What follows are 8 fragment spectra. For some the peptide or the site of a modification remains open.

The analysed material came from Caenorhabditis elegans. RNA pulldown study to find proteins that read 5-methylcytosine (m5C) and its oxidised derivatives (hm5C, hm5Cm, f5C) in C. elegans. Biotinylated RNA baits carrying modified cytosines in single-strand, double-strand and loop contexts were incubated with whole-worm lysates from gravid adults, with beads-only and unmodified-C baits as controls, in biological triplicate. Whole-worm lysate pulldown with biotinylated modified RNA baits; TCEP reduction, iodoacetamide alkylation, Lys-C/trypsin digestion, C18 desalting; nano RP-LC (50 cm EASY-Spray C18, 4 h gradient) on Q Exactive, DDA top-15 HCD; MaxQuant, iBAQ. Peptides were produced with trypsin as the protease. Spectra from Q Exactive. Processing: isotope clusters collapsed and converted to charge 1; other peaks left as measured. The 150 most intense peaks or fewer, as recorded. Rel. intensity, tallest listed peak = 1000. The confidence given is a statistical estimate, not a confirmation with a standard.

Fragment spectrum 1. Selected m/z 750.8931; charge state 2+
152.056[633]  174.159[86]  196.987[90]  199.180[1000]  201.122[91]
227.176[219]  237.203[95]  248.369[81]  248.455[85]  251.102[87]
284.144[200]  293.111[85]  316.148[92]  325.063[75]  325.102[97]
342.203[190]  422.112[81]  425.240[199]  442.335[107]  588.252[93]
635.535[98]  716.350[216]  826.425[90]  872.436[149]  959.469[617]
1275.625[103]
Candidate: LLDTVSGVKPDELD
Confidence: highly likely
Molecular formula: C65H109N15O25 | Calculated monoisotopic mass: 1499.7719 Da | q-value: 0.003 | Source protein: Nuclear anchorage protein 1 (anc-1, Q9N4M4)
Assigned peaks: 199.180 (a2), 959.469 (y9), 227.176 (b2), 716.350 (y6), 425.240 (b4-H2O), 342.203 (b3), 872.436 (y8), 588.252 (y5), 316.148 (internal DTV), 201.122 (internal TV)

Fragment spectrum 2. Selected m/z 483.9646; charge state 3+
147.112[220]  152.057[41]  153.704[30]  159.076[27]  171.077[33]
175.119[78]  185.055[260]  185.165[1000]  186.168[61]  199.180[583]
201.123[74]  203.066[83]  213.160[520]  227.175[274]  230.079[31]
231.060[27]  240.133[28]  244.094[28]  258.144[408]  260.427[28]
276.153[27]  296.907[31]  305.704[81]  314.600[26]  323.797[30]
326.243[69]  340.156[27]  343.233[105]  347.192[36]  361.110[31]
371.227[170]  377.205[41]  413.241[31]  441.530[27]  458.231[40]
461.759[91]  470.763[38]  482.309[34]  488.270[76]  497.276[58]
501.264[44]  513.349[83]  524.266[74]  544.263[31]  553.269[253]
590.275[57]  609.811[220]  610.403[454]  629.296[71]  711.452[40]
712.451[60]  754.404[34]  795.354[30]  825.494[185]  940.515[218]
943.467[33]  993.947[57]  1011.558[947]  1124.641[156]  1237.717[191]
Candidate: LVIIAN[Deamidated]NTPPLRK
Confidence: almost certain
Molecular formula: C66H116N18O18 | Calculated monoisotopic mass: 1448.8715 Da | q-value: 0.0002 | Source protein: Large ribosomal subunit protein eL30 (rpl-30, Q9XWS4) | Position in protein: 47-59
Assigned peaks: 185.165 (a2), 1011.558 (y9), 199.180 (internal II-CO), 213.160 (b2), 610.403 (y5), 227.175 (internal II), 147.112 (y1), 940.515 (y8), 1237.717 (y11), 825.494 (y7), 1124.641 (y10), 461.759 (y8-H2O^2+), 513.349 (y4), 305.704 (y5^2+), 326.243 (b3), 186.168 (a2 isotope), 497.276 (y9-H2O^2+), 711.452 (y6), 470.763 (y8^2+), 413.241 (internal IIAN[Deamidated])

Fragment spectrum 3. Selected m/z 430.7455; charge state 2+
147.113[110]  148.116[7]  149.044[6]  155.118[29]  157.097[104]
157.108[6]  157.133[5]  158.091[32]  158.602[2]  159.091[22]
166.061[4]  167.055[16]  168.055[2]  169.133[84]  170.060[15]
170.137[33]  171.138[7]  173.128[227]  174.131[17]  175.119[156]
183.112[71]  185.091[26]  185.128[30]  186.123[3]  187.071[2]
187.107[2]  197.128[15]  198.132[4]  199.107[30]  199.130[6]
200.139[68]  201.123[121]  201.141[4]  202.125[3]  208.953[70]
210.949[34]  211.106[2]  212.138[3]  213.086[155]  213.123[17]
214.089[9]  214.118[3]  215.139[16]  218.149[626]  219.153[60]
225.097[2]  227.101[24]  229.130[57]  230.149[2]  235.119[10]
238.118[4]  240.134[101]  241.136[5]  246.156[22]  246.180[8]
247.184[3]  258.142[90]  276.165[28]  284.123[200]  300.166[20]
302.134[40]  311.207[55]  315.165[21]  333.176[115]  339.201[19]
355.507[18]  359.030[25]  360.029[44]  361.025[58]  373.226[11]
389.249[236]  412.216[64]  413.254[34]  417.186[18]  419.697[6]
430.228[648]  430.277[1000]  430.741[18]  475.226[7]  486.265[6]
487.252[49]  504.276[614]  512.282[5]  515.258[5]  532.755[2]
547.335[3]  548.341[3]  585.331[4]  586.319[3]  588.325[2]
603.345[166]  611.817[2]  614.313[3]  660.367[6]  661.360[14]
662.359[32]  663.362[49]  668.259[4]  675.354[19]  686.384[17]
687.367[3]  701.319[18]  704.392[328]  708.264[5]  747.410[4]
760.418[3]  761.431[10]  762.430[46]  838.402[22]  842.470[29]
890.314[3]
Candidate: GVTVN[Deamidated]LTR
Confidence: almost certain
Molecular formula: C36H65N11O13 | Calculated monoisotopic mass: 859.4763 Da | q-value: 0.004 | Source protein: AMPK1_CBM domain-containing protein (CELE_F46H5.7, H2L049) | Position in protein: 535-542
Assigned peaks: 504.276 (y4), 704.392 (y6), 389.249 (y3), 173.128 (internal VT-CO), 603.345 (y5), 175.119 (y1), 201.123 (internal VT), 157.097 (b2), 240.134 (b3-H2O), 258.142 (b3), 183.112 (internal VT-H2O), 487.252 (y4-NH3), 158.091 (y1-NH3), 276.165 (y2), 339.201 (b4-H2O), 430.741 (prec^2+), 174.131 (internal VT-CO isotope), 215.139 (internal LT), 197.128 (internal LT-H2O), 157.108 (y1-H2O), 486.265 (y4-H2O), 241.136 (b3-H2O isotope), 198.132 (internal LT-H2O isotope), 586.319 (y5-NH3), 687.367 (y6-NH3), 202.125 (internal VT isotope), 230.149 (a3)

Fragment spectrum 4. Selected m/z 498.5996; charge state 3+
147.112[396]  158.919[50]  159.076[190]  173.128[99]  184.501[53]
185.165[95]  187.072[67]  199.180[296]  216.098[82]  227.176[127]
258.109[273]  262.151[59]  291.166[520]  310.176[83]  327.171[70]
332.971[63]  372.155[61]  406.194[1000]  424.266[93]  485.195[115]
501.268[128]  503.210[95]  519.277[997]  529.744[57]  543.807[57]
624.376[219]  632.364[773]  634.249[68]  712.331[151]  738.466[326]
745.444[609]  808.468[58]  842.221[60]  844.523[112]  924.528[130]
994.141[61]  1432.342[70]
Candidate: SAENTFVIILN[Deamidated]GSK
Confidence: almost certain
Molecular formula: C66H108N16O23 | Calculated monoisotopic mass: 1492.7773 Da | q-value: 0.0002 | Source protein: Acetyl-CoA carboxylase (pod-2, H2L0M0) | Position in protein: 734-747
Assigned peaks: 406.194 (y4), 519.277 (y5), 632.364 (y6), 745.444 (y7), 291.166 (y3), 147.112 (y1), 199.180 (internal II-CO), 159.076 (b2), 501.268 (y5-H2O), 227.176 (internal II), 485.195 (b5-H2O), 844.523 (y8), 503.210 (b5), 216.098 (internal NT)

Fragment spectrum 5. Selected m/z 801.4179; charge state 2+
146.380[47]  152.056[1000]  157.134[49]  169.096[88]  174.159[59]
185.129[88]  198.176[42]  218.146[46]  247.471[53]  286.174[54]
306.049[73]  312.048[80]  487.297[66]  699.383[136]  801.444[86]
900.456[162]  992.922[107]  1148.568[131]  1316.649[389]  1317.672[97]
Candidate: ALTPATFSNPN[Deamidated]QLAR
Confidence: highly likely
Molecular formula: C70H112N20O23 | Calculated monoisotopic mass: 1600.8209 Da | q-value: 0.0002 | Source protein: RNA_ligase domain-containing protein (CELE_ZK287.7, Q23459) | Position in protein: 36-50
Assigned peaks: 1316.649 (y12), 900.456 (y8), 699.383 (y6), 1148.568 (y10), 185.129 (b2), 487.297 (y4), 286.174 (b3), 157.134 (a2)

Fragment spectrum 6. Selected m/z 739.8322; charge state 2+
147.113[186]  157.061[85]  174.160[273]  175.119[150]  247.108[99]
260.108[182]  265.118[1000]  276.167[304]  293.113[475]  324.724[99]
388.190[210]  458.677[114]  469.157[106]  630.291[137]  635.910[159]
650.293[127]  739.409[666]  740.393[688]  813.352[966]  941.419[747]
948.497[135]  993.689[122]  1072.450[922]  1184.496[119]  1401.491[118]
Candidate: EYLMQYNMETR as its M+1 isotope
Confidence: highly likely
Molecular formula: C63H96N16O21S2 | Calculated monoisotopic mass: 1476.6377 Da | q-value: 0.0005 | Source protein: U3 small nucleolar RNA-associated protein 18 homolog (B0280.9, P42000) | Position in protein: 188-198
Assigned peaks: 265.118 (a2), 813.352 (y6), 1072.450 (y8), 941.419 (y7), 293.113 (b2), 276.167 (y2), 388.190 (b3-H2O), 260.108 (internal MQ), 175.119 (y1), 650.293 (y5)

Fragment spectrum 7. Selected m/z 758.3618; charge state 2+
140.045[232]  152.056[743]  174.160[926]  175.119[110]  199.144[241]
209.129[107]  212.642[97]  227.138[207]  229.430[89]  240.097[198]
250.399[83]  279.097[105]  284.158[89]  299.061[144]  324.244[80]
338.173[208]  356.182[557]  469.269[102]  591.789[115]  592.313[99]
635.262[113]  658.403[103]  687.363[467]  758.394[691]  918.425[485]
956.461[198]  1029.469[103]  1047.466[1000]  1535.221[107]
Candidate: [Delta:H(2)C(2)]-ISELEEELENER
Confidence: less likely
Assigned peaks: 1047.466 (y8), 356.182 (b3), 918.425 (y7), 199.144 (a2), 338.173 (b3-H2O), 227.138 (b2), 175.119 (y1), 209.129 (b2-H2O), 1029.469 (y8-H2O), 469.269 (b4)

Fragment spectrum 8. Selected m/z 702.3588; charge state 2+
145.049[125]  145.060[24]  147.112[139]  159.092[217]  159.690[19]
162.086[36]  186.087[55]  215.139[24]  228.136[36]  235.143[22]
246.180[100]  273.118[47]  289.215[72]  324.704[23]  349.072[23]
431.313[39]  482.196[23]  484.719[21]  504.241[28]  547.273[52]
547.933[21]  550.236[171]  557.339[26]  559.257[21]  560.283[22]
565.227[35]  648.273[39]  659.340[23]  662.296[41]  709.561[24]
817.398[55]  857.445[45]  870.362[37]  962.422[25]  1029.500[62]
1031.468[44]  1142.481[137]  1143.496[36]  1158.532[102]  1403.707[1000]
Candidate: RTTVVANN[Deamidated]GDEVK
Confidence: almost certain
Molecular formula: C57H98N18O23 | Calculated monoisotopic mass: 1402.7052 Da | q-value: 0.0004 | Source protein: Uterine Lumin Expressed/locailized (ule-5, Q9XWT3) | Position in protein: 153-165
Assigned peaks: 1403.707 (prec), 147.112 (y1), 1158.532 (b11), 246.180 (y2), 1029.500 (b10), 547.273 (y5), 857.445 (b8), 662.296 (y6), 557.339 (b5)